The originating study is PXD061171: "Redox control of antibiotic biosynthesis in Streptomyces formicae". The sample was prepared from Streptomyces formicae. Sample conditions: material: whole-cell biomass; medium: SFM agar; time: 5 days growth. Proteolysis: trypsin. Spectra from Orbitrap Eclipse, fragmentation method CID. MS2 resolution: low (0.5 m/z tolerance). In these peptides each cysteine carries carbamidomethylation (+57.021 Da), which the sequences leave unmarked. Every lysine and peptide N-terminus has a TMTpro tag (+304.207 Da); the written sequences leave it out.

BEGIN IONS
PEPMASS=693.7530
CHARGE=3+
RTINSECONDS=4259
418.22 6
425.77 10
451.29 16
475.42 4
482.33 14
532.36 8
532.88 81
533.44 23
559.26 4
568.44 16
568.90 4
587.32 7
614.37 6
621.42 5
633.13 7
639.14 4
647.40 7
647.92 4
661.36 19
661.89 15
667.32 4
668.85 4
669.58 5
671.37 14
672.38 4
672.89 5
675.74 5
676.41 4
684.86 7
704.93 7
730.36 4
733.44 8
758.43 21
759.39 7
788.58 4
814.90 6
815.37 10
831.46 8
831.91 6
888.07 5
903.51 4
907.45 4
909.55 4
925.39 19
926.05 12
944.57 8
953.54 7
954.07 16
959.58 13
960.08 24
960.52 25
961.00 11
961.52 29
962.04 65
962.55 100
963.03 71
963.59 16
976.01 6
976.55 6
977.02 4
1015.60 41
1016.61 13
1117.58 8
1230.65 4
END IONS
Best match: IKVDAWSGYK
Chance of being right: 99%
Formula: C79[13C]21H158N16[15N]6O24; Theoretical neutral mass: 2078.2346 Da; Matched intensity: 33%; Protein match: Dipeptide-binding ABC transporter, periplasmic substrate-binding component (KY5_5211, A0A291QEU3); Location: 228-237; Organism: Streptomyces formicae
Annotated peaks:
451.29  y1
614.37  y2
671.37  y3
758.43  y4
944.57  y5
1015.60  y6
831.46  y9++
418.22  b1
425.77  b2++
532.88  b4++
568.44  b5++
661.36  b6++
704.93  b7++
733.44  b8++
815.37  b9++
672.38  y3 isotope
759.39  y4 isotope
1016.61  y6 isotope